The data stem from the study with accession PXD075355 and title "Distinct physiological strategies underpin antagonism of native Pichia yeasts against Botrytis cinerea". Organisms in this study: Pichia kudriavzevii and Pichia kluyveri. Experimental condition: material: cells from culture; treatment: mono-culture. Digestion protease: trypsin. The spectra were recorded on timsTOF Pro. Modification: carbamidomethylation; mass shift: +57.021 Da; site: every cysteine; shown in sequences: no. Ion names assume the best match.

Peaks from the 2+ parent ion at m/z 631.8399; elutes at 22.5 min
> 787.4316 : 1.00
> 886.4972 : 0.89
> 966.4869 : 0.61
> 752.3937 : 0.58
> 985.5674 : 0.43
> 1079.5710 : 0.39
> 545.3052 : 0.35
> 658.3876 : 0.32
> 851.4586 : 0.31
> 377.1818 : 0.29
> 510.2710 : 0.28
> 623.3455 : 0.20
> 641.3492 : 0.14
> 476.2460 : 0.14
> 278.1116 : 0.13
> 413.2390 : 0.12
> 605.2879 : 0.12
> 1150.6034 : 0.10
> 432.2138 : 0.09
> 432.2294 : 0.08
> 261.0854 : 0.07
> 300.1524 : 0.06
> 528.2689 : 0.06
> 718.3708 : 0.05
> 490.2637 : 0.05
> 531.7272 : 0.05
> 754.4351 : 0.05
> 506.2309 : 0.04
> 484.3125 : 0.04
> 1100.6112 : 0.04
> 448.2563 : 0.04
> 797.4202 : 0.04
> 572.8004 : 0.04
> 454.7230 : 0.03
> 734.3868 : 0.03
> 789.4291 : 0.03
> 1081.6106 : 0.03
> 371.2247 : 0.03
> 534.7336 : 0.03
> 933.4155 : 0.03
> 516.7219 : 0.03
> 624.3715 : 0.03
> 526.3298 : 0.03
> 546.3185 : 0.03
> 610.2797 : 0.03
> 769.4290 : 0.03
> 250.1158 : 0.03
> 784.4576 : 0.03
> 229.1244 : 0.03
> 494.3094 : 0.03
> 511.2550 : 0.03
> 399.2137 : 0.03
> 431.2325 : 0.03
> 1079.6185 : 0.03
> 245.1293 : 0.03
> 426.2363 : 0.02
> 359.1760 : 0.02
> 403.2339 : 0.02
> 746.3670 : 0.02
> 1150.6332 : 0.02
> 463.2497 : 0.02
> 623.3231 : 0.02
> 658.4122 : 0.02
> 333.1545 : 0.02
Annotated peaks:
- 787.43: y6
- 886.50: y7
- 985.57: y8
- 545.31: y4
- 658.39: y5
- 377.18: b3
- 641.35: y5-NH3
- 476.25: b4
- 278.11: b2
- 605.29: b5
- 432.21: y3
- 261.09: b2-NH3
- 528.27: y4-NH3
- 718.37: b6
- 448.26: a4
- 1081.61: y9-H2O
- 769.43: y6-H2O
- 250.12: a2
- 359.18: b3-H2O
- 623.32: precursor-NH3++
Best match: YNVVEILQER
Confidence: 99%
Formula: C56H91N15O18; Calculated monoisotopic mass: 1261.6667 Da; Precursor mass error: -1.1 ppm; Backbone bonds with an ion: 6 of 9; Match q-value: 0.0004; Order not fixed by the main ion series: Y1-N2, Q8-R10
Further peaks fit a co-eluting peptide: LALDVEIATYR, charge 2, m/z 632.35; its peaks: b4 413.24, y5 623.35, y6 752.39, b7 754.44, y7 851.46, y8 966.49, y9 1079.57, y10 1150.60